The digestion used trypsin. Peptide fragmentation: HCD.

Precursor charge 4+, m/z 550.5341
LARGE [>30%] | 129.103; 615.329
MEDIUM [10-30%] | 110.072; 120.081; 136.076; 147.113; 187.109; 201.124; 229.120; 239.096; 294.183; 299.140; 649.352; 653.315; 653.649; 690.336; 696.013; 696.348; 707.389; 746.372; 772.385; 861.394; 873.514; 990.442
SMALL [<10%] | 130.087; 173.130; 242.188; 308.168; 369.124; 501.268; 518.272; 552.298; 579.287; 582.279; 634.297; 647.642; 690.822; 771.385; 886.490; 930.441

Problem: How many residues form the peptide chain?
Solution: 18 residues long.

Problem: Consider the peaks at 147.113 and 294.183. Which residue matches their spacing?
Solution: Here the gap is 147.070, a match for phenylalanine (F) with its residue mass of 147.068.

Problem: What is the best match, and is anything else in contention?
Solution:
1. IKVDNHLFNKEN[+0.9840]MPSHFK (confident, 98%)

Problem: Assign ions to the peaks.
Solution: 129.103 -> y1-H2O+, 615.329 -> y5+, 690.336 -> y11++, 653.649 -> y16+++ isotope, 696.348 -> y17+++ isotope, 120.081 -> imm. F, 110.072 -> imm. H, 653.315 -> y16+++, 861.394 -> y7+, 746.372 -> y6+, 147.113 -> y1+, 696.013 -> y17+++, 294.183 -> y2+, 707.389 -> b6+, 990.442 -> y8+, 130.087 -> y1-NH3+, 518.272 -> y4+, 242.188 -> b2+, 308.168 -> y5++